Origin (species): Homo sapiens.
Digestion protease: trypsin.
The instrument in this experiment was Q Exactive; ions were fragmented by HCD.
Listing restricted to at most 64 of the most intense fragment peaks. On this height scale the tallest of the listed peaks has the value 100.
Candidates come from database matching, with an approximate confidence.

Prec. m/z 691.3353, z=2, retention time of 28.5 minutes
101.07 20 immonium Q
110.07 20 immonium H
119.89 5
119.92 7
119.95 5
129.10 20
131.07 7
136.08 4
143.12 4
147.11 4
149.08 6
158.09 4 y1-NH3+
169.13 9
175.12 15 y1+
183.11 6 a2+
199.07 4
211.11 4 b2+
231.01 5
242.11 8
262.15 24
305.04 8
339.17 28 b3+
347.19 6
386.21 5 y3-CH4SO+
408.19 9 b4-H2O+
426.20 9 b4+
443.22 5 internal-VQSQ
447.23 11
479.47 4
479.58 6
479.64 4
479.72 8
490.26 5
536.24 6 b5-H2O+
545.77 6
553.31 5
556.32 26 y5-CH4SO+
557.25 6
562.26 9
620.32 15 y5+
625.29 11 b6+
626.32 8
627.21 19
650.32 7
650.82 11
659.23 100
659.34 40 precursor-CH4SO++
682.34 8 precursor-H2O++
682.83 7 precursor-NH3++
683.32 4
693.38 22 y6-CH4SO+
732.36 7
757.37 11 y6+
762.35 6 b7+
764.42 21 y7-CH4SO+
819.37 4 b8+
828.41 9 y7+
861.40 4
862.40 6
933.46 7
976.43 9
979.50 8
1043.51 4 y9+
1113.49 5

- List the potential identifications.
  {"[Gln->pyro-Glu]-QVQSQAHGLQM[Oxidation]R": 0.99}